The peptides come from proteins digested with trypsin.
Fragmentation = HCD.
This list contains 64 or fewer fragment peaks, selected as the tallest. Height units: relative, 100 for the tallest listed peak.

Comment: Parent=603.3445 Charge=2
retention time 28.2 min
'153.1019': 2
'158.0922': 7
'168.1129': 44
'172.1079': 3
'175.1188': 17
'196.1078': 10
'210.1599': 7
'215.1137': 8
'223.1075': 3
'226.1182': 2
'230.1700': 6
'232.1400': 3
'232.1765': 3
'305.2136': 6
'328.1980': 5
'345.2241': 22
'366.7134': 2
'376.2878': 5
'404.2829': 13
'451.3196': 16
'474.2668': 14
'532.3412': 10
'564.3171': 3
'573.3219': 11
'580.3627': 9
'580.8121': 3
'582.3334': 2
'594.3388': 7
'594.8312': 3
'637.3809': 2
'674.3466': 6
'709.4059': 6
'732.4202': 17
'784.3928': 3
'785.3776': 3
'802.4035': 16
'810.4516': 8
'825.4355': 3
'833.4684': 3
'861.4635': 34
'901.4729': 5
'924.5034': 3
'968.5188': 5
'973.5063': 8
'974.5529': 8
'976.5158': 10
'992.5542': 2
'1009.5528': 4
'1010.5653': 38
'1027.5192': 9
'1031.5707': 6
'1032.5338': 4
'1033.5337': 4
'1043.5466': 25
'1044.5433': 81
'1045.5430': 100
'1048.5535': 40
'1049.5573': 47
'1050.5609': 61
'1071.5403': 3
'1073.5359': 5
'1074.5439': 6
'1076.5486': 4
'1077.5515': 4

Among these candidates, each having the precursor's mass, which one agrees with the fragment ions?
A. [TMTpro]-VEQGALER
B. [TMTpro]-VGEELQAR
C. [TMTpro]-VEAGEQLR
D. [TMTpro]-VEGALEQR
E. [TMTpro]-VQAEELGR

Answer: E
Per candidate, the matched b and y ions number 4 for A, 4 for B, 4 for C, 4 for D and 12 for E.

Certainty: 0.99
Assignments: y1 = 175.1188, y2 = 232.1400, y3 = 345.2241, y4 = 474.2668, y6 = 674.3466, y7 = 802.4035, b1 = 404.2829, b2 = 532.3412, b4 = 732.4202, b5 = 861.4635, b6 = 974.5529, b7 = 1031.5707, y1-NH3 = 158.0922, y2-NH3 = 215.1137, y3-NH3 = 328.1980, y7-H2O = 784.3928, y7-NH3 = 785.3776, a1 = 376.2878, a5 = 833.4684, prec-H2O²⁺ = 594.3388, prec-NH3²⁺ = 594.8312, tag ion = 305.2136